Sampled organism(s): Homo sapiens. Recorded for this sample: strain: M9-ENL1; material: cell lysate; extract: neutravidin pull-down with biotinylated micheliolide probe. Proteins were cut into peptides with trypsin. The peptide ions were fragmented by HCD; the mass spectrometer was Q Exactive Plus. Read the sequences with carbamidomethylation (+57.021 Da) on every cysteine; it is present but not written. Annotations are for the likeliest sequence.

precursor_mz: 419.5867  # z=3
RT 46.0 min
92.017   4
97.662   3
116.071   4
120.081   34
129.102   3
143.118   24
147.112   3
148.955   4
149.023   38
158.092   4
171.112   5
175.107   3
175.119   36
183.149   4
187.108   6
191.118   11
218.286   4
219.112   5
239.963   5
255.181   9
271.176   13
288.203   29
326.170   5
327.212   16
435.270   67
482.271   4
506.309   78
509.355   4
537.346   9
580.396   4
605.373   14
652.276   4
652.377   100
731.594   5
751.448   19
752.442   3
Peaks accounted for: y1 +R (175.119) | y2 +L (288.203) | y3 +F (435.270) | y4 +A (506.309) | y5 +V (605.373) | b2 +GL (171.112) | b3 +R (327.212) | b5 +PL (537.346) | b6 +D (652.377) | b7 +V (751.448) | y1-17 (158.092) | y2-17 (271.176) | a2 (143.118) | a5 (509.355) | internal-AF-28 (191.118) | internal-AF (219.112) | internal-PLD (326.170) | internal-RPLD (482.271) | Imm-F (120.081)
Proposed peptide: GLRPLDVAFLR
How sure: 99%
Modifications: none | Formula: C58H97N17O14 | Calculated monoisotopic mass: 1255.7401 Da | Precursor mass error: -1.4 ppm | Share of listed intensity explained: 82% | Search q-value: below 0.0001 | Source protein: Septin-1 (SEPTIN1, Q8WYJ6) | Position in protein: 152-162 | Precursor neutral mass: 1255.738 Da